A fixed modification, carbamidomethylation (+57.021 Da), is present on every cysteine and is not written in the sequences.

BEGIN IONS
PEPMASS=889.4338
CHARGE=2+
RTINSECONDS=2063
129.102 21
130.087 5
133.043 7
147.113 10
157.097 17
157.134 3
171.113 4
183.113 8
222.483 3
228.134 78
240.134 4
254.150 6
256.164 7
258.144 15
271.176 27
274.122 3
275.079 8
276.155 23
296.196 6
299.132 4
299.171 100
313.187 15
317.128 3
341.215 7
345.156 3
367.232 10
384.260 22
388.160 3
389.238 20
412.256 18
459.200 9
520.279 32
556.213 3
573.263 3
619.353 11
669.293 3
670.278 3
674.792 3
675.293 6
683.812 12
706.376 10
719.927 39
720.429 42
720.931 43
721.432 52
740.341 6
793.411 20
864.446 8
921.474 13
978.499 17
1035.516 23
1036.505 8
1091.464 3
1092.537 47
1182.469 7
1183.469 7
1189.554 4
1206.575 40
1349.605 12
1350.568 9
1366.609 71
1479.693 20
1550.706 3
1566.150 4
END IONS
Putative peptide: GVAAICNGGGGASSVMIEK
Chance of being right: 99%
Formula: C72H124N22O26S2
Backbone bonds with an ion: 17 of 18
Protein match: acetyl-CoA C-acetyltransferase (PSYICH_LOCUS9328, A0A9P0CYT3)
Residues: 391-409
Stretches of unproven order: G1-V2
Matched peaks: 299.171 b4 | 228.134 b3 | 1366.609 y14 | 1092.537 y12 | 1206.575 y13 | 520.279 y4 | 271.176 a4 | 1035.516 y11 | 276.155 y2 | 384.260 a5 | 129.102 a2 | 1479.693 y15 | 389.238 y3 | 793.411 y7 | 412.256 b5 | 978.499 y10 | 157.097 b2 | 258.144 y2-18 | 921.474 y9 | 683.812 y14^2 | 619.353 y5 | 147.113 y1 | 706.376 y6 | 459.200 int(AICN) | 864.446 y8 | 275.079 int(CN) | 133.043 C(cam) immonium | 256.164 int(AAI) | 675.293 y14-17^2 | 740.341 y15^2 | 130.087 y1-17 | 1189.554 y13-17 | 171.113 int(VA) | 1550.706 y16 | 669.293 b7-17 | 674.792 y14-18^2 | 274.122 int(IC) | 345.156 int(AIC)

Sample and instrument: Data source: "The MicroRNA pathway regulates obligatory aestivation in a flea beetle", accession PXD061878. Sample species: Psylliodes chrysocephalus. The sample: material: whole body, adult females (pool of 4). Cleavage enzyme: trypsin. Setup: Q Exactive, HCD.